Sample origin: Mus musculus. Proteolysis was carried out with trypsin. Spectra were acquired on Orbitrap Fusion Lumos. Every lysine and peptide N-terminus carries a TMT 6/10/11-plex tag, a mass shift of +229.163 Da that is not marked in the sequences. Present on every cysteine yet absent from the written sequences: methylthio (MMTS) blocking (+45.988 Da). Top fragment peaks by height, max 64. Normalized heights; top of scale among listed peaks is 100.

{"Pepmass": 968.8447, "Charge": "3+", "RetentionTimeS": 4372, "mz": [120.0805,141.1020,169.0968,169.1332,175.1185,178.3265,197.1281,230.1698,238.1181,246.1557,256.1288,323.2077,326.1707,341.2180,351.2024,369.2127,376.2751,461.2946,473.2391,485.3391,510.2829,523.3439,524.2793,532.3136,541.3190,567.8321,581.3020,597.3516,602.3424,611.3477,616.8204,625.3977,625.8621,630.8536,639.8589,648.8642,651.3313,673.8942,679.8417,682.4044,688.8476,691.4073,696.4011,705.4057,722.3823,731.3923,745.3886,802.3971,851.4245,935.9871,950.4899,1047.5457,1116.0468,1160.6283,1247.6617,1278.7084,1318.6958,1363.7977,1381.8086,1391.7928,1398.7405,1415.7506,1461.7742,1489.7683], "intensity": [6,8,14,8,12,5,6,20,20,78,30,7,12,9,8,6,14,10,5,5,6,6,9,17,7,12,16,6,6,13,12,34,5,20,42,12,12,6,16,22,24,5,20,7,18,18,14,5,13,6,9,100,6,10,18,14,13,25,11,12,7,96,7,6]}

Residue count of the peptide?
Residue count: 26.

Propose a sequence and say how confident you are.
1) VRAS[+79.9663]GPGLNASGIPASLPVEFTIDAR 0.99

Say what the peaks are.
175.1185,y1
246.1557,y2
722.3823,y6
851.4245,y7
950.4899,y8
1160.6283,y10
1247.6617,y11
1318.6958,y12
1415.7506,y13
485.3391,b2
1047.5457,b8
524.2793,b8++
581.3020,b9++
616.8204,b10++
688.8476,b12++
1489.7683,b13
745.3886,b13++
625.3977,b4-H3PO4
532.3136,b9-H3PO4++
567.8321,b10-H3PO4++
611.3477,b11-H3PO4++
651.3313,b11-H2O++
1278.7084,b12-H3PO4
639.8589,b12-H3PO4++
679.8417,b12-H2O++
1391.7928,b13-H3PO4
696.4011,b13-H3PO4++
1461.7742,a13
141.1020,PA-CO internal
169.0968,PA internal
169.1332,PV-CO internal
197.1281,PV internal
238.1181,PAS-H2O internal
256.1288,PAS internal
326.1707,PVE internal
369.2127,IPAS internal
473.2391,PVEF internal
120.0805,imm. F
230.1698,tag ion

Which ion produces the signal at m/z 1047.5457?
At m/z 1047.5457 the ion is b8, which denotes the first 8 residues (VRASGPGL), charge 1+.

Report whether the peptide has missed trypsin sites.
1 found, after R2.